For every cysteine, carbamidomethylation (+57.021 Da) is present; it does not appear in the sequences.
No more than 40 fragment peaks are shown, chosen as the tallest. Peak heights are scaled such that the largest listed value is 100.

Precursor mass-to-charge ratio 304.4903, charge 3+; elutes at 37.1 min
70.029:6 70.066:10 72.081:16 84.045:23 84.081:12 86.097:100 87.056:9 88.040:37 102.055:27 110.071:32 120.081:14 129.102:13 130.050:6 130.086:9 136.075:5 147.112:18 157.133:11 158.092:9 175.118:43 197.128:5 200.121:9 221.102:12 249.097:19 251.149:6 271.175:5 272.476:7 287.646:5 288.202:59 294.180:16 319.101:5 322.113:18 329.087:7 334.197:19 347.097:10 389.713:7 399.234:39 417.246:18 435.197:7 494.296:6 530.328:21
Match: DEHLELR
P(correct): 0.99
Formula: C38H62N12O14
Calculated mass: 910.4508 Da
Precursor error: -1.9 ppm
Bonds covered: 5 of 6
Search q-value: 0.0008
Protein's organism: Mus musculus
Residues whose order the peaks leave open: D1-E2
Labelled peaks: 175.118: y1, 288.202: y2, 417.246: y3, 530.328: y4, 334.197: y5^2+, 158.092: y1-17, 271.175: y2-17, 399.234: y3-18, 200.121: y3-18^2+, 389.713: y6-18^2+, 88.040: a1, 251.149: internal HL, 84.045: immonium E-18, 86.097: immonium L/I, 102.055: immonium E, 110.071: immonium H

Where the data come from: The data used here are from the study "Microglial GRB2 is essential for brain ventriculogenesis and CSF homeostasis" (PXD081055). Derived from Mus musculus. Sample conditions: material: whole brain; genotype: wild type (Grb2 fl/fl control). The digesting enzyme was trypsin. The peptide ions were fragmented by HCD; the mass spectrometer was Q Exactive Plus.